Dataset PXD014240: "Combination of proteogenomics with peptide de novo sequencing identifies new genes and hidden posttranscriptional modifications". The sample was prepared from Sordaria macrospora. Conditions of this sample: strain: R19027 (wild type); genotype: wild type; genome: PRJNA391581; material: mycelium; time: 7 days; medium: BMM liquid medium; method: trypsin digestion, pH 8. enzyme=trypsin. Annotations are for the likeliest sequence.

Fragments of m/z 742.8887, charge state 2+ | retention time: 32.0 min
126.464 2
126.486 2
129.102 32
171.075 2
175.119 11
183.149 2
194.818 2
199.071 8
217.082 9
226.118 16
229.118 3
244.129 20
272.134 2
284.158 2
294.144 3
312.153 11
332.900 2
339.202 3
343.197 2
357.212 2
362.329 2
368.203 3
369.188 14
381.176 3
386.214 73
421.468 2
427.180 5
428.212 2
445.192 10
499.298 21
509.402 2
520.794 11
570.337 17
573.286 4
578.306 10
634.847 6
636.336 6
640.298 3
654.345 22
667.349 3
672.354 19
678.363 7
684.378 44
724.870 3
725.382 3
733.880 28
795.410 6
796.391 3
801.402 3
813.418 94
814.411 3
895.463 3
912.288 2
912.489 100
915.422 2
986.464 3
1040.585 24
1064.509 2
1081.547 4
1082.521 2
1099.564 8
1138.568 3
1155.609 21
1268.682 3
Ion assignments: 175.119 y1; 386.214 y3; 499.298 y4; 570.337 y5; 684.378 y6; 813.418 y7; 912.489 y8; 1040.585 y9; 520.794 y9^2; 1155.609 y10; 578.306 y10^2; 1268.682 y11; 634.847 y11^2; 678.363 y12^2; 217.082 b2; 445.192 b4; 573.286 b5; 672.354 b6; 801.402 b7; 986.464 b9; 1099.564 b10; 272.134 y2-NH3; 368.203 y3-H2O; 369.188 y3-NH3; 667.349 y6-NH3; 795.410 y7-H2O; 796.391 y7-NH3; 895.463 y8-NH3; 1138.568 y10-NH3; 199.071 b2-H2O; 312.153 b3-H2O; 427.180 b4-H2O; 654.345 b6-H2O; 1081.547 b10-H2O; 1082.521 b10-NH3; 733.880 p-H2O^2; 229.118 internal-LD; 244.129 internal-DK; 343.197 internal-DKV; 357.212 internal-LDK; 428.212 internal-ENAL
Candidate: ESLDKVENALPNR, confident
PTMs: none; Formula: C62H105N19O23; Monoisotopic mass: 1483.7631 Da; Precursor error: -0.2 ppm; Share of listed intensity explained: 87%; Cleavages seen: 11 of 12; Protein match: Uncharacterized protein (SMACR_06370, A0A8S8ZKF2); Position in protein: 67-79; Organism: Sordaria macrospora; Measured neutral mass: 1483.763 Da; Order taken from the database: P11-N12